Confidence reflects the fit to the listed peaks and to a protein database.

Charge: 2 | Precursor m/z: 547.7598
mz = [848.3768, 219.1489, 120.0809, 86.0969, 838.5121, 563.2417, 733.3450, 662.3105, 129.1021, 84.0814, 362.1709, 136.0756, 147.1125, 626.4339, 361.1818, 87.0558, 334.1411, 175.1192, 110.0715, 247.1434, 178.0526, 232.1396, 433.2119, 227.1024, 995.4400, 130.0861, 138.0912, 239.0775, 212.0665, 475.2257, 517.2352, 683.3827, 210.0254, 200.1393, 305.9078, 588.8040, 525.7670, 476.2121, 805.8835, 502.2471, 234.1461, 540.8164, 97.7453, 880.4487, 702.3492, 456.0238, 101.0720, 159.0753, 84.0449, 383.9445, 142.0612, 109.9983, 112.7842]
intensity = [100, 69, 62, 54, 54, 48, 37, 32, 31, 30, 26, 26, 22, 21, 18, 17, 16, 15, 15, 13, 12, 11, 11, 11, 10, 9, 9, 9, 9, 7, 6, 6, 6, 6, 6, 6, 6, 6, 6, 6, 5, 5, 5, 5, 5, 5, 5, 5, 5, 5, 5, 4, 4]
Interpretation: VFDAVSDEGR 0.99
Modifications: none | Source protein: Beta-glucosidase (SAMN05444388_11731, A0A1M5VF66) | Residues: 103-112
Annotation: 175.1192 [y1 +R], 232.1396 [y2 +G], 361.1818 [y3 +E], 476.2121 [y4 +D], 563.2417 [y5 +S], 662.3105 [y6 +V], 733.3450 [y7 +A], 848.3768 [y8 +D], 995.4400 [y9 +F], 247.1434 [b2 +VF], 362.1709 [b3 +D], 433.2119 [b4 +A], 219.1489 [a2], 334.1411 [int(FDA)], 84.0449 [immonium E-H2O], 120.0809 [immonium F]

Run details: Sample species: Flavobacterium johnsoniae. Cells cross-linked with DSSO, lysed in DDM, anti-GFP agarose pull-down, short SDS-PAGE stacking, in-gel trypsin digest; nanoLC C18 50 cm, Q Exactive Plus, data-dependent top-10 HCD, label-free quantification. The digestion used trypsin. Instrument used: Q Exactive Plus. Fragment m/z values are singly charged equivalents where a charge could be assigned, and as recorded otherwise.